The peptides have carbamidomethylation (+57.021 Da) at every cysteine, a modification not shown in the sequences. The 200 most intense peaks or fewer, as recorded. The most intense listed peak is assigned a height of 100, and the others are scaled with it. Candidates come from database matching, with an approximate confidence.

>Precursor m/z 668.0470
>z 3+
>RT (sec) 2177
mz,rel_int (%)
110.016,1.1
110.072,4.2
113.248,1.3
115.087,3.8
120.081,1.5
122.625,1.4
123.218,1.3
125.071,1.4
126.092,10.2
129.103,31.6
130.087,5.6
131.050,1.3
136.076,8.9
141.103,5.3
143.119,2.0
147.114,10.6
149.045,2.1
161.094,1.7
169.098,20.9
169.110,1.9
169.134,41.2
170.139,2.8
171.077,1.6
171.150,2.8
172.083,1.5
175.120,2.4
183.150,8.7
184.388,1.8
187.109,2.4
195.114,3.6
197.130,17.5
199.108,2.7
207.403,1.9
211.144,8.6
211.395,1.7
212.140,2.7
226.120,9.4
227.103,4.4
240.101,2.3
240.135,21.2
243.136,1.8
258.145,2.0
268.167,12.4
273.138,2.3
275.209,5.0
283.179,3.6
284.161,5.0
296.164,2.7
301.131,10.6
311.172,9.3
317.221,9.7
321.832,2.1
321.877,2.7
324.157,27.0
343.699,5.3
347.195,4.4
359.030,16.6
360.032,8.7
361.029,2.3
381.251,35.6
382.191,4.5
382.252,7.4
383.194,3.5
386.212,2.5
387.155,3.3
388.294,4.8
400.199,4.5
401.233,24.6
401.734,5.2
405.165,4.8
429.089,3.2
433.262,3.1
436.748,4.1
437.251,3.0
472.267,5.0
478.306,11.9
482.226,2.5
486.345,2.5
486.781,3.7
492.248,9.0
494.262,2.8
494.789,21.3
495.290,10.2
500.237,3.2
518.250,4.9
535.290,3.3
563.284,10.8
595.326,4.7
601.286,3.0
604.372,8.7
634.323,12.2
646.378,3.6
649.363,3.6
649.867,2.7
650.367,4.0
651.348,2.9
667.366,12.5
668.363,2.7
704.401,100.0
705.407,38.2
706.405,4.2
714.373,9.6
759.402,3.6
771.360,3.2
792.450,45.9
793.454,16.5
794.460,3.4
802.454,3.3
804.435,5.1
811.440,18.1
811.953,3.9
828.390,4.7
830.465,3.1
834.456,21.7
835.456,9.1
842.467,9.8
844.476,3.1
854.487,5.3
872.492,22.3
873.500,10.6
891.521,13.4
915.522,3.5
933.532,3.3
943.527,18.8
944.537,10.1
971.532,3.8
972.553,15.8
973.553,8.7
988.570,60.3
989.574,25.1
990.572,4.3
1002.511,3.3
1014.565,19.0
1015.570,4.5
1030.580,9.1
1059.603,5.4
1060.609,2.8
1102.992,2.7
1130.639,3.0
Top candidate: (+42.01)-KPLPPEPAAAPVSTSELKK [99%]
Calculated monoisotopic mass: 2001.1146 Da | Bonds covered: 15 of 18 | Protein match: Tyrosine-protein kinase BTK (BTK, Q06187) | Order not shown by the fragments: K1-P2, P5-E6, S15-E16
Peak labels:
129.103	y1-H2O+
130.087	y1-NH3+
141.103	internal PA-CO
143.119	a1+
147.114	y1+
169.098	internal PA
169.134	internal PV-CO
170.139	internal PV-CO 13C
183.150	internal PL-CO
187.109	internal VS
195.114	internal PP
197.130	internal PV
199.108	internal PE-CO
211.144	internal PL
227.103	internal PE
240.135	internal PAA
243.136	internal EL
268.167	b2+
275.209	y2+
284.161	internal PVS
311.172	internal PAAA
324.157	internal PPE
343.699	b6-H2O++
381.251	b3+
382.252	b3+ 13C
388.294	y3+
401.233	b7++
401.734	b7++ 13C
405.165	internal STSE
436.748	b8++
437.251	b8++ 13C
472.267	b9++
478.306	b4+
492.248	internal PPEPA
494.789	y9++
495.290	y9++ 13C
563.284	internal PPEPAA
601.286	internal PVSTSE
604.372	y5+
649.363	b13++
649.867	b13++ 13C
650.367	b13++ 13C2
704.401	b6+
705.407	b6+ 13C
706.405	b6+ 13C2
792.450	y7+
793.454	y7+ 13C
794.460	y7+ 13C2
811.440	y16++
854.487	b8-H2O+
872.492	b8+
873.500	b8+ 13C
891.521	y8+
943.527	b9+
944.537	b9+ 13C
988.570	y9+
989.574	y9+ 13C
990.572	y9+ 13C2
1014.565	b10+
1015.570	b10+ 13C
1059.603	y10+
1060.609	y10+ 13C
1130.639	y11+

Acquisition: The sample material stems from Homo sapiens. Peptides were generated by digestion with trypsin. Fragmentation type: HCD.